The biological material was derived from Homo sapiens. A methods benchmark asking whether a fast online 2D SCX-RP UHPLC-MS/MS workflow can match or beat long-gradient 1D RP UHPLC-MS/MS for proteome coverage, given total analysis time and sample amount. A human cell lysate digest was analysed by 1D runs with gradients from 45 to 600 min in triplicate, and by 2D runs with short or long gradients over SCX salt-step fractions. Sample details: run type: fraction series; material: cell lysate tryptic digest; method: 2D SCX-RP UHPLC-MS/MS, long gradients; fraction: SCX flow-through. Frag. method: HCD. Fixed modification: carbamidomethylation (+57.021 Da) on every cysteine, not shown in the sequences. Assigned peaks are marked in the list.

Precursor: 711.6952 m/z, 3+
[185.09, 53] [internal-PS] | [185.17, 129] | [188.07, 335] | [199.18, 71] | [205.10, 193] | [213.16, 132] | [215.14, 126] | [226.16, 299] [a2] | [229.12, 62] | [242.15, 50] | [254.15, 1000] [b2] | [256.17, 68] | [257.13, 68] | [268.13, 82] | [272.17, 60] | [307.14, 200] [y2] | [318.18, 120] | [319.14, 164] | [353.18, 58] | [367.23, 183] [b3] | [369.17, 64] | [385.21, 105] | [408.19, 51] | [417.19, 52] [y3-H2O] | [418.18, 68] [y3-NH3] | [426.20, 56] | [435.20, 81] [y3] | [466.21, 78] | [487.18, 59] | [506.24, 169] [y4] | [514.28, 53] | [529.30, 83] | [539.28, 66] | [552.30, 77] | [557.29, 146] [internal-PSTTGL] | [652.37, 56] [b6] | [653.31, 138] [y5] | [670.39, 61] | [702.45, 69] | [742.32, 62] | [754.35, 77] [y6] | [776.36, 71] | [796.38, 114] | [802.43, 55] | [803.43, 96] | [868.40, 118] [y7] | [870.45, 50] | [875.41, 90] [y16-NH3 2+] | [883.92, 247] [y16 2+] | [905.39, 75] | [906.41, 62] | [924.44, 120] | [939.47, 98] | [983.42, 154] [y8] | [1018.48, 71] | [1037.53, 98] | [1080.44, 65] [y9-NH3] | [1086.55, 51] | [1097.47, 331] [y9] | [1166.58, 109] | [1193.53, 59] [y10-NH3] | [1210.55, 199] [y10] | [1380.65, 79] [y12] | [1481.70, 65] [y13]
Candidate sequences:
#1 [Carbamyl]-PLLPSTTGLLNDNTFAQCK, confident
Modified residues: carbamylation on the N-terminus
Chemical formula: C92H149N25O31S
Calculated mass: 2132.0572 Da
Mass error: +3.1 ppm
Matched intensity: 52%
Backbone bonds with an ion: 13 of 18
Protein's organism: Homo sapiens
Measured neutral mass: 2132.064 Da
Order not fixed by the main ion series: P1-L2, P4-T6, G8-L9, C18-K19